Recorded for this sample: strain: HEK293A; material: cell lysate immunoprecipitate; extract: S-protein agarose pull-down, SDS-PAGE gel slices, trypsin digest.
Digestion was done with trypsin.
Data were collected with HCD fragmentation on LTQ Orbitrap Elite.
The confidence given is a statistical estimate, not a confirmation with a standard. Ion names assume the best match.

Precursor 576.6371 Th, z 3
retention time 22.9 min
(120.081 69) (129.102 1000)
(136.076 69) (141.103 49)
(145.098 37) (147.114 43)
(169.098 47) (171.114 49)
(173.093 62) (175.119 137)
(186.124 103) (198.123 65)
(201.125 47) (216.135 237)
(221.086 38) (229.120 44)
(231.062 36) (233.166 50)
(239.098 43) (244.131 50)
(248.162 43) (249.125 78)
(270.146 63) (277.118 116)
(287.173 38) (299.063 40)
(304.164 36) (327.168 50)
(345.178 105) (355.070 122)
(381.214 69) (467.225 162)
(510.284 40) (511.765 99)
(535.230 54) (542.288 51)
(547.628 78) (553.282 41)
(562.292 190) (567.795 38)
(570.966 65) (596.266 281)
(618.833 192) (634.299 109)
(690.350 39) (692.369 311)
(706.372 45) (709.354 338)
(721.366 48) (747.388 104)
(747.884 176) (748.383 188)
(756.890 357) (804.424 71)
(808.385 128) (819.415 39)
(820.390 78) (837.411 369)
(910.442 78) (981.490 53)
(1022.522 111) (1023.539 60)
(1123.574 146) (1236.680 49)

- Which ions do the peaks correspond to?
  120.081 -> Imm-F; 136.076 -> Imm-Y; 173.093 -> b(3)++; 175.119 -> y(1); 198.123 -> b(2)-H2O; 216.135 -> b(2); 249.125 -> int(EF-CO); 277.118 -> int(EF); 287.173 -> int(TK[Carbamidomethyl]); 304.164 -> y(2); 327.168 -> b(3)-H2O; 345.178 -> b(3); 467.225 -> y(3); 510.284 -> b(8)++; 511.765 -> y(7)++; 547.628 -> y(12)+++; 553.282 -> y(8)-H2O++; 562.292 -> y(8)++; 570.966 -> p-NH3+++; 596.266 -> y(4); 618.833 -> y(9)++; 692.369 -> y(10)++; 706.372 -> b(6); 709.354 -> y(5); 747.884 -> y(11)-H2O++; 748.383 -> y(11)-NH3++; 756.890 -> y(11)++; 820.390 -> y(6)-NH3; 837.411 -> y(6); 1022.522 -> y(7); 1123.574 -> y(8)

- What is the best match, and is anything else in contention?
  SKEFLTK[Carbamidomethyl]QIEYER
Match confidence: highly likely, 90%